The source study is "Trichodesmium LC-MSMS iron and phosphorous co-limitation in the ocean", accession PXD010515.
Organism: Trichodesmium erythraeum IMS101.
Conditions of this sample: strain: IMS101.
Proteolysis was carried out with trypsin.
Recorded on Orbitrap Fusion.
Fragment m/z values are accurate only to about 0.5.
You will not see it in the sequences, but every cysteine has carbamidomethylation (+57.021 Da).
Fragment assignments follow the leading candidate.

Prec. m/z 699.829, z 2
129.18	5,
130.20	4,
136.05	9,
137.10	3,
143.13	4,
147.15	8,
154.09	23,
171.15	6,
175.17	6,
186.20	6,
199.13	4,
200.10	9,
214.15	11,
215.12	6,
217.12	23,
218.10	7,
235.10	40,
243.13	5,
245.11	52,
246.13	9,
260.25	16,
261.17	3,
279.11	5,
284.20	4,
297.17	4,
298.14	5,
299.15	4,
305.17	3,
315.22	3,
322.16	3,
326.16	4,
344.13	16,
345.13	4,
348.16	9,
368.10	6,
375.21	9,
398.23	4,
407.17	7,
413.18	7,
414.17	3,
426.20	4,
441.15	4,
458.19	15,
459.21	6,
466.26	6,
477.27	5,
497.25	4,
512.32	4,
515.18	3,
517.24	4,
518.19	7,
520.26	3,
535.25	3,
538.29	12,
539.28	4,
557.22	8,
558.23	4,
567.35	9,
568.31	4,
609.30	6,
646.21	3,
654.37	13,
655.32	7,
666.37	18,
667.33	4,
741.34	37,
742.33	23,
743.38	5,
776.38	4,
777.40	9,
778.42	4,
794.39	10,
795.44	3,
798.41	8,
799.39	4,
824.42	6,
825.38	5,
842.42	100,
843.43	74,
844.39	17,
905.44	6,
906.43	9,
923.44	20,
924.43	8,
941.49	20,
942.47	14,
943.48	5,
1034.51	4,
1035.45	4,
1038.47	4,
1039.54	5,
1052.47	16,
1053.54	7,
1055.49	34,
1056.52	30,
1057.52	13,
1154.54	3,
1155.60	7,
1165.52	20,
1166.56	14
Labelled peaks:
mz,ion
175.17,y1 +R
322.16,y2 +F
466.26,y4 +GS
567.35,y5 +T
654.37,y6 +S
741.34,y7 +S
842.42,y8 +T
941.49,y9 +V
1055.49,y10 +N
1154.54,y11 +V
245.11,b2 +DE
344.13,b3 +V
458.19,b4 +N
557.22,b5 +V
305.17,y2-NH3
824.42,y8-H2O
923.44,y9-H2O
1038.47,y10-NH3
326.16,b3-H2O
441.15,b4-NH3
217.12,a2
905.44,a9
459.21,b4 13C
568.31,y5 13C
742.33,y7 13C
942.47,y9 13C
Top candidate: DEVNVTSSTGSFR - 99%
PTMs: none; Elemental formula: C57H91N17O24; Explained intensity: 41%; Bond coverage: 10 of 12; Order not shown by the fragments: D1-E2, G10-S11